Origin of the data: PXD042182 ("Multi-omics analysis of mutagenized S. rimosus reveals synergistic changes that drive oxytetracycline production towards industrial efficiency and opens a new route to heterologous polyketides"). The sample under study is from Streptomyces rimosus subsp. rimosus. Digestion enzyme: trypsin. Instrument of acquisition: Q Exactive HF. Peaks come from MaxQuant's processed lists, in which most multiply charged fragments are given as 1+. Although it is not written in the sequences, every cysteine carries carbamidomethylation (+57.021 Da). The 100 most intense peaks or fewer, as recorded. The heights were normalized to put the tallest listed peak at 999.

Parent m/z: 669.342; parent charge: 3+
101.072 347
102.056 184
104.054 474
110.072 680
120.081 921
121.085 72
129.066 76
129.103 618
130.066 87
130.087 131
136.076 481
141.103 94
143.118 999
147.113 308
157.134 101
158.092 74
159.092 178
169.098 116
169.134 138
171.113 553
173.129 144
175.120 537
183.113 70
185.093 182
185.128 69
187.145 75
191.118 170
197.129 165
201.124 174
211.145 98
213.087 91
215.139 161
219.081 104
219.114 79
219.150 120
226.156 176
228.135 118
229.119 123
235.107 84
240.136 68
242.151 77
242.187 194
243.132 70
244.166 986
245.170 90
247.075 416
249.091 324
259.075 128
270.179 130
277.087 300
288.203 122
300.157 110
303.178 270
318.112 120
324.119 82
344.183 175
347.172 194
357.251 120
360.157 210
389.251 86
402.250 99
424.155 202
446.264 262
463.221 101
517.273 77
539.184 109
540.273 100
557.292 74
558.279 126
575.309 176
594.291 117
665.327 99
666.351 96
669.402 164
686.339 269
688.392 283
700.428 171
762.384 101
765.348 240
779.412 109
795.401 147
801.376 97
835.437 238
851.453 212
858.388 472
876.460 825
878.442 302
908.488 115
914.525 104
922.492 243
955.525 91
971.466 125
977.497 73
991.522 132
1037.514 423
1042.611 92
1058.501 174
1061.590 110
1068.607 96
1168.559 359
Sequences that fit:
1. LDLHDALGLSLGDCHTIR	secure
Mods: only the fixed ones
Elemental formula: C85H140N26O28S
Monoisotopic mass: 2005.0051 Da
Matched intensity: 16%
Protein: carbonic anhydrase (mtcA1, A0ABY3Z9C0)
Measured neutral mass: 2005.004 Da
Residues the ladder does not order: L1-D2, L3-H4, L7-G8, C14-H15
Fragment matches: 110.072 is imm H; 158.092 is y(1)-NH3+; 175.120 is y(1)+; 201.124 is a(2)+; 229.119 is b(2)+; 240.136 is b(4)++; 288.203 is y(2)+; 389.251 is y(3)+; 594.291 is b(5)+; 665.327 is b(6)+; 686.339 is y(5)+; 801.376 is y(6)+; 835.437 is b(8)+; 858.388 is y(7)+; 971.466 is y(8)+; 1058.501 is y(9)+